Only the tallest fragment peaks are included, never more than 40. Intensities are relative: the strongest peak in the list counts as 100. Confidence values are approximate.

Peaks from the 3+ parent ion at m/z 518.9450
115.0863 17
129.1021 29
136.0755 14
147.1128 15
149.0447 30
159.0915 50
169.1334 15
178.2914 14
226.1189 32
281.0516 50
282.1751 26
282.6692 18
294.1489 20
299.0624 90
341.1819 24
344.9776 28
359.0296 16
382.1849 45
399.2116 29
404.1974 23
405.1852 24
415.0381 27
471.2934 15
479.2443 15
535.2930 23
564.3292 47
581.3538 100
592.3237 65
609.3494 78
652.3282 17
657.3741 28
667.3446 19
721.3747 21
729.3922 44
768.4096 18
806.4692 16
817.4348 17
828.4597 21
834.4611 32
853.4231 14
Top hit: QNRPIPQWIQM(ox)K
ID confidence: 99%
Elemental formula: C69H111N21O18S
Matched intensity: 52%
Bond coverage: 6 of 11
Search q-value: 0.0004
Precursor neutral mass: 1553.813 Da
Peak identities:
  147.1128 y(1)
  294.1489 y(2)
  535.2930 y(4)
  721.3747 y(5)
  399.2116 b(3)
  609.3494 b(5)
  834.4611 b(7)
  129.1021 y(1)-H2O
  404.1974 y(3)-H2O
  405.1852 y(3)-NH3
  471.2934 y(4)-CH4SO
  657.3741 y(5)-CH4SO
  382.1849 b(3)-NH3
  592.3237 b(5)-NH3
  817.4348 b(7)-NH3
  581.3538 a(5)
  806.4692 a(7)
  159.0915 imm(W)

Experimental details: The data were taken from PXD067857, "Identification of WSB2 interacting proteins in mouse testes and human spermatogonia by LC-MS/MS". Organisms in this study: Homo sapiens and Mus musculus. The sample: material: testis lysate; treatment: control IgG pull-down. Proteolysis was carried out with trypsin. Analysis was carried out on Orbitrap Fusion Lumos. Peaks come from MaxQuant's processed lists, in which most multiply charged fragments are given as 1+.